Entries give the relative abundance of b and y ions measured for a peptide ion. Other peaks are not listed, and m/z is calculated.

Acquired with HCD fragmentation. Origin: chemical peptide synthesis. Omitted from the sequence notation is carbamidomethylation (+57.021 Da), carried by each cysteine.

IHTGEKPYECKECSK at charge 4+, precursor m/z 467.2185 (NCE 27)
147.113|60 y(1)+
234.145|30 y(2)+
251.150|380 b(2)+
326.160|20 y(5)++
333.682|20 b(6)++
352.198|50 b(3)+
394.175|60 y(3)+
400.839|330 y(9)+++
406.175|180 y(6)++
443.537|20 y(10)+++
470.697|20 y(7)++
505.559|90 y(12)+++
523.218|120 y(4)+
528.261|30 b(9)++
538.262|100 b(5)+
539.241|999 y(13)+++
552.228|110 y(8)++
573.920|50 b(14)+++
584.927|529 y(14)+++
600.755|519 y(9)++
608.277|20 b(10)++
651.313|30 y(5)+
664.802|40 y(10)++
666.357|40 b(6)+
672.324|10 b(11)++
757.834|60 y(12)++
808.358|30 y(13)++
811.344|30 y(6)+
940.386|30 y(7)+
1103.450|20 y(8)+
1200.502|20 y(9)+

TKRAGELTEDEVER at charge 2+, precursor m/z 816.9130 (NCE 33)
175.119|999 y(1)+
230.150|100 b(2)+
304.162|70 y(2)+
386.251|210 b(3)+
403.230|310 y(3)+
457.288|50 b(4)+
532.273|929 y(4)+
551.280|170 b(10)++
615.802|170 b(11)++
643.352|190 b(6)+
647.299|210 y(5)+
665.336|100 b(12)++
702.342|260 y(12)++
756.436|70 b(7)+
766.389|130 y(13)++
857.484|60 b(8)+
877.390|150 y(7)+
986.527|190 b(9)+
990.474|250 y(8)+
1101.553|789 b(10)+
1119.516|50 y(9)+
1176.538|240 y(10)+
1230.596|270 b(11)+
1247.575|559 y(11)+
1329.664|100 b(12)+
1458.707|270 b(13)+

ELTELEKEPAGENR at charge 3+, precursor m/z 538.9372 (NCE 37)
175.119|70 y(1)+
243.134|130 b(2)+
289.162|170 y(2)+
322.162|160 y(6)++
344.182|80 b(3)+
418.204|30 y(3)+
450.730|60 y(8)++
473.224|40 b(4)+
475.226|330 y(4)+
515.252|20 y(9)++
546.263|290 y(5)+
571.794|30 y(10)++
636.315|30 y(11)++
643.316|999 y(6)+
686.839|40 y(12)++
772.358|200 y(7)+
900.453|120 y(8)+
1029.496|60 y(9)+
1142.580|30 y(10)+

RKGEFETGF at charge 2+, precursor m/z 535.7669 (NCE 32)
166.086|869 y(1)+
223.108|709 y(2)+
285.203|40 b(2)+
309.672|60 b(5)++
324.155|200 y(3)+
342.225|30 b(3)+
374.193|100 b(6)++
424.717|220 b(7)++
453.227|240 b(8)++
471.267|240 b(4)+
618.336|250 b(5)+
747.378|999 b(6)+
848.426|360 b(7)+
905.448|460 b(8)+

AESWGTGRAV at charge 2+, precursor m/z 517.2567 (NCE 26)
118.086|20 y(1)+
189.123|10 y(2)+
201.087|370 b(2)+
288.119|150 b(3)+
373.701|60 y(7)++
402.246|120 y(4)+
417.217|110 y(8)++
458.717|20 b(9)++
474.198|20 b(4)+
503.294|150 y(5)+
531.220|10 b(5)+
560.315|999 y(6)+
746.394|290 y(7)+
833.426|549 y(8)+
845.390|20 b(8)+
916.427|20 b(9)+

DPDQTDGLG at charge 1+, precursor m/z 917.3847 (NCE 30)
213.087|519 b(2)+
328.114|779 b(3)+
456.173|999 b(4)+
557.220|529 b(5)+
672.247|350 b(6)+
729.269|659 b(7)+
842.353|559 b(8)+

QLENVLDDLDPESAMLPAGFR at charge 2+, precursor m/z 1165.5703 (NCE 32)
175.119|90 y(1)+
242.150|110 b(2)+
322.187|20 y(2)+
371.193|80 b(3)+
379.209|80 y(3)+
450.246|30 y(4)+
485.235|100 b(4)+
547.299|809 y(5)+
584.304|90 b(5)+
660.383|150 y(6)+
697.388|30 b(6)+
791.423|100 y(7)+
812.415|40 b(7)+
862.460|60 y(8)+
927.442|30 b(8)+
949.492|130 y(9)+
1040.526|10 b(9)+
1078.535|30 y(10)+
1155.553|30 b(10)+
1175.588|999 y(11)+
1290.615|210 y(12)+
1403.699|90 y(13)+
1518.726|110 y(14)+
1633.753|130 y(15)+
1746.837|140 y(16)+
1845.905|20 y(17)+

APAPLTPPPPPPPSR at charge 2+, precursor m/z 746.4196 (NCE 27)
169.097|50 b(2)+
240.134|40 b(3)+
337.187|20 b(4)+
374.211|60 y(7)++
422.737|60 y(8)++
450.271|50 b(5)+
456.257|20 y(4)+
471.264|559 y(9)++
521.788|50 y(10)++
551.319|260 b(6)+
553.309|30 y(5)+
626.856|200 y(12)++
648.372|20 b(7)+
650.362|30 y(6)+
662.375|30 y(13)++
710.901|20 y(14)++
747.415|80 y(7)+
844.468|150 y(8)+
941.520|999 y(9)+
1042.568|100 y(10)+
1155.652|20 y(11)+
1252.705|50 y(12)+
1323.742|40 y(13)+

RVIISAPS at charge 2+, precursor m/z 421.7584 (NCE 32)
106.050|60 y(1)+
203.103|999 y(2)+
256.177|20 b(2)+
274.140|20 y(3)+
369.261|60 b(3)+
482.345|60 b(4)+
569.377|290 b(5)+
640.414|649 b(6)+

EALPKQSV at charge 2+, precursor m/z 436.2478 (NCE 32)
118.086|170 y(1)+
201.087|440 b(2)+
205.118|120 y(2)+
279.666|330 y(5)++
314.171|20 b(3)+
333.177|190 y(3)+
336.208|90 y(6)++
461.272|230 y(4)+
558.325|999 y(5)+
671.409|130 y(6)+
754.409|20 b(7)+

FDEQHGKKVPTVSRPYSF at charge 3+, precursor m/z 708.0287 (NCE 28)
166.086|80 y(1)+
253.118|30 y(2)+
263.103|110 b(2)+
392.145|60 b(3)+
485.741|220 b(8)++
527.272|909 y(9)++
535.275|999 b(9)++
576.806|90 y(10)++
583.801|100 b(10)++
634.325|80 b(11)++
657.263|80 b(5)+
683.859|70 b(12)++
733.412|90 y(13)++
756.367|170 y(6)+
801.941|100 y(14)++
805.426|40 b(14)++
842.379|100 b(7)+
855.436|200 y(7)+
930.492|50 y(16)++
956.484|210 y(8)+
970.474|160 b(8)+
979.000|30 b(17)++
988.005|80 y(17)++
1053.536|939 y(9)+
1069.542|270 b(9)+
1152.605|70 y(10)+